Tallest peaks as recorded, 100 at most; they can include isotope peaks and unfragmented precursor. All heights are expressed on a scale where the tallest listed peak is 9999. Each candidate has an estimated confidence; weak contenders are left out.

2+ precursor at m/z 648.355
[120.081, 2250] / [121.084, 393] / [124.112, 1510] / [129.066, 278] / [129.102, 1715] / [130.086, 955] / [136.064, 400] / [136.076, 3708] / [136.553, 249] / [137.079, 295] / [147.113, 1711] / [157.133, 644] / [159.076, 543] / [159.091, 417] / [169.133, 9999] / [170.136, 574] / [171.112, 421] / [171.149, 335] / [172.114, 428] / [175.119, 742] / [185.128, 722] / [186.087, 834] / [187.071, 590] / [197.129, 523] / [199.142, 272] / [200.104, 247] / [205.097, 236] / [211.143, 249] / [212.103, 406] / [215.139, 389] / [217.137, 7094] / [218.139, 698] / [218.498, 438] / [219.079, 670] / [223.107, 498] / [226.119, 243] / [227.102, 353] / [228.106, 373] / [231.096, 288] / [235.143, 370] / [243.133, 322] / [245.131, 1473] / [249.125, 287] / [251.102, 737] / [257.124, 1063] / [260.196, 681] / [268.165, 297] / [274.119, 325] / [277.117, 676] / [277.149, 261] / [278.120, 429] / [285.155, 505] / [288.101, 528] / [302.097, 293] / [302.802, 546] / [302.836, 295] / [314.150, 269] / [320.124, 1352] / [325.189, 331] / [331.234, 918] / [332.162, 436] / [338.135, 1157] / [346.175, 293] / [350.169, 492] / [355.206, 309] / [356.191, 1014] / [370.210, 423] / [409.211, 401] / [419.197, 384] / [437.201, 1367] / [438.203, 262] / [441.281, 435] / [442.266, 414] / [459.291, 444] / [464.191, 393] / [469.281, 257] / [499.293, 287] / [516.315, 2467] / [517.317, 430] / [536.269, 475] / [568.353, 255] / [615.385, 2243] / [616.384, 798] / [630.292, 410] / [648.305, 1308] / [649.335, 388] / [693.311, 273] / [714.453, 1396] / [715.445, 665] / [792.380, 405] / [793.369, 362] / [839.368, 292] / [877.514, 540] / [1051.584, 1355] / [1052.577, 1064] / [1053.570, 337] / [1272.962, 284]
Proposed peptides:
* IMSSYVVGQAIK, 99%
Modified residues: none | Molecular formula: C58H98N14O17S | Calculated mass: 1294.6955 Da | Explained intensity: 49% | Bonds covered: 10 of 11 | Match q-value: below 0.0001 | Measured neutral mass: 1294.695 Da
Annotation: 129.102 y1-H2O; 130.086 y1-NH3; 136.076 Imm-Y; 137.079 Imm-Y 13C; 147.113 y1; 217.137 a2; 218.139 a2 13C; 245.131 b2; 257.124 GQA internal; 260.196 y2; 285.155 VGQ internal; 314.150 b3-H2O; 320.124 SSY-H2O internal; 331.234 y3; 332.162 b3; 338.135 SSY internal; 350.169 SYV internal; 356.191 VGQA internal; 370.210 GQAI internal; 419.197 b4; 437.201 SSYV internal; 438.203 SSYV internal 13C; 441.281 y4-H2O; 442.266 y4-NH3; 459.291 y4; 499.293 y5-NH3; 516.315 y5; 517.317 y5 13C; 615.385 y6; 616.384 y6 13C; 714.453 y7; 877.514 y8; 1051.584 y10

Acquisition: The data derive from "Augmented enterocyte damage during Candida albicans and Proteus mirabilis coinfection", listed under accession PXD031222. The study covers Candida albicans and Proteus mirabilis HI4320. The digestion used trypsin. Run on Q Exactive HF.